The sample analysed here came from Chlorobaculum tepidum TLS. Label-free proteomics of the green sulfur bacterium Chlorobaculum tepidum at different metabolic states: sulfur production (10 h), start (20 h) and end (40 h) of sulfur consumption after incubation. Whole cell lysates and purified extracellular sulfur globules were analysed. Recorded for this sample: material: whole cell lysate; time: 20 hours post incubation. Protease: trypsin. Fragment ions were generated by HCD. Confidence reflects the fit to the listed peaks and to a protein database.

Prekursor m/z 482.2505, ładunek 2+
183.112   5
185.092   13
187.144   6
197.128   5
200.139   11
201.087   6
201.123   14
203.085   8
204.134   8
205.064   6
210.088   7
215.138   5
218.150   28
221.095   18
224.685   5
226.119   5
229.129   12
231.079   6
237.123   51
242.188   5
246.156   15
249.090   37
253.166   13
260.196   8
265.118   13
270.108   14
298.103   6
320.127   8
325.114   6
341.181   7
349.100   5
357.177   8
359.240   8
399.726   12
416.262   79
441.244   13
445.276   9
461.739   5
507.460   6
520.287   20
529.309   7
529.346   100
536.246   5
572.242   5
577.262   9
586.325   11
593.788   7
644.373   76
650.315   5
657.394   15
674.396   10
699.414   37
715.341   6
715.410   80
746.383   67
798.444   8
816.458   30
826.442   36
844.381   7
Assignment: M(+15.99)TADLGIAR
Reliability: 99%
PTMs: oxidation on M1 | Molecular formula: C39H70N12O14S | Calculated monoisotopic mass: 962.4855 Da | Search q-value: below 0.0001 | Neutral mass: 962.486 Da | Residues the ladder does not order: A8-R9
Labelled peaks: 529.346 is y5, 715.410 is y7, 416.262 is y4, 644.373 is y6, 249.090 is b2, 816.458 is y8, 221.095 is a2, 246.156 is y2, 185.092 is b2-CH4SO, 399.726 is y8-H2O++, 229.129 is y2-NH3, 357.177 is int. ADLG, 359.240 is y3, 320.127 is b3, 798.444 is y8-H2O, 231.079 is b2-H2O